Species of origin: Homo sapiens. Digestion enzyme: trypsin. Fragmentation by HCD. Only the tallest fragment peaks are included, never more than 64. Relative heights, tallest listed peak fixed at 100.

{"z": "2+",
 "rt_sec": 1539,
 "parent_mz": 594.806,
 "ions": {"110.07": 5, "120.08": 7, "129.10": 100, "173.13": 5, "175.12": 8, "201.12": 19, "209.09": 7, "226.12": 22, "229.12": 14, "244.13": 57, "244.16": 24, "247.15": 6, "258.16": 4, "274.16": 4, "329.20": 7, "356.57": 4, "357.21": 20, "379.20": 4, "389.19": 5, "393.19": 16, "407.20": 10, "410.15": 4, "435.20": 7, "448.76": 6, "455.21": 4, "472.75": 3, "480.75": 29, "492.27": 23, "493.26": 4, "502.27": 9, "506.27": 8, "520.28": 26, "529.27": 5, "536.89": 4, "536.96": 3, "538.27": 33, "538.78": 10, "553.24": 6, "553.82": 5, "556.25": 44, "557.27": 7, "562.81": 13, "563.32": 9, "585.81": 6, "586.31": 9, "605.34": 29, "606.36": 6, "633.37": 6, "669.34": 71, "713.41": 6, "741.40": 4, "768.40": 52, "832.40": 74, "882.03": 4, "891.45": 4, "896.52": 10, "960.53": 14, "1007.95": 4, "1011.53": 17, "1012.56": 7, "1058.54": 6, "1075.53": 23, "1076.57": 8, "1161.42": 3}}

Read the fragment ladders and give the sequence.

The precursor has m/z 594.806 and charge 2+, which gives a neutral mass of 1187.597 Da.

y ions, from the C-terminus, starting at water plus a proton (19.018):
y1 175.12: +156.10 = R
y3 393.19: +218.07 = a gap (could be A + M(+15.99), or M + S, in either order)
y4 556.25: +163.06 = Y
y5 669.34: +113.09 = L/I
y6 832.40: +163.06 = Y
y8 1075.53: +243.13 = a gap (could be D + K, or R + S, in either order)
End of the y ladder to MH+: 113.07 = L/I

The b series is read from the N-terminus and starts from a proton (1.007):
b2 229.12: +228.11 = a gap (could be D + L/I, or E + V, or M + P, in either order)
b3 357.21: +128.09 = K
b4 520.28: +163.07 = Y

Across the two ladders, b 229.12 to the complement of y 1075.53: 115.04 = D

Result: LDKYLY[218.07]R, incomplete where a mass is shown. Leu and Ile weigh the same, so both are written L.

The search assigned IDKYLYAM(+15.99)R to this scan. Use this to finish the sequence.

AM(+15.99) weighs 218.073, for the gap of 218.07.
The whole peptide comes to 1187.601 Da, against 1187.597 measured.

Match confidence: almost certain, 99%
Peak labels: y1 +R (175.12); y3 +AM(+15.99) (393.19); y4 +Y (556.25); y5 +L (669.34); y6 +Y (832.40); y7^2+ +K (480.75); y8 +D (1075.53); y8^2+ (538.27); b2 +ID (229.12); b3 +K (357.21); b4 +Y (520.28); y2-CH4SO (258.16); y3-CH4SO (329.20); y5-CH4SO (605.34); y6-CH4SO (768.40); a2 (201.12); precursor-CH4SO^2+ (562.81)